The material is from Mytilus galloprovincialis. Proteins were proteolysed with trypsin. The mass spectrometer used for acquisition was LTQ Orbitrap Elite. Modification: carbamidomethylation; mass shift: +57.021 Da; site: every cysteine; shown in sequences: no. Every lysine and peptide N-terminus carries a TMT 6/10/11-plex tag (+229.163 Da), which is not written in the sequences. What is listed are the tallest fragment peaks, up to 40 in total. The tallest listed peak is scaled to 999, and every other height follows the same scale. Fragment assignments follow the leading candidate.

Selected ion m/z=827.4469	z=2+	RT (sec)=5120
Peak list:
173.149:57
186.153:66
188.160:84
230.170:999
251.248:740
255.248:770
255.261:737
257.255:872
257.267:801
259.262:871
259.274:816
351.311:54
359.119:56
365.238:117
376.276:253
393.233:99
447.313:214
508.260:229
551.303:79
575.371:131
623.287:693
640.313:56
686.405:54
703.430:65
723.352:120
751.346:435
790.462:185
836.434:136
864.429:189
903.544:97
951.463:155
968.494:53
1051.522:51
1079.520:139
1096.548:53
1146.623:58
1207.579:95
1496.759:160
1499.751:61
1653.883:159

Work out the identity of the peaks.
cleaved tag (230.170); b3 (623.287); b4 (751.346); y1 (376.276); b2 (508.260); y2 (447.313); b5 (864.429); y5 (790.462); precursor (1653.883); b6 (951.463); b7 (1079.520); a5 (836.434); y3 (575.371); a4 (723.352); a1 (365.238); b1 (393.233); y6 (903.544); b8 (1207.579); y4 (703.430); y8 (1146.623); DDQ internal (359.119); y4-17 (686.405); a7 (1051.522)

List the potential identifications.
YDDQLSQQAK, probability 0.99

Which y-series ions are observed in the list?
y1, y2, y3, y4, y5, y6 and y8.

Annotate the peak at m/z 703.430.
m/z 703.430: y4, the last 4 residues (QQAK), charge 1+.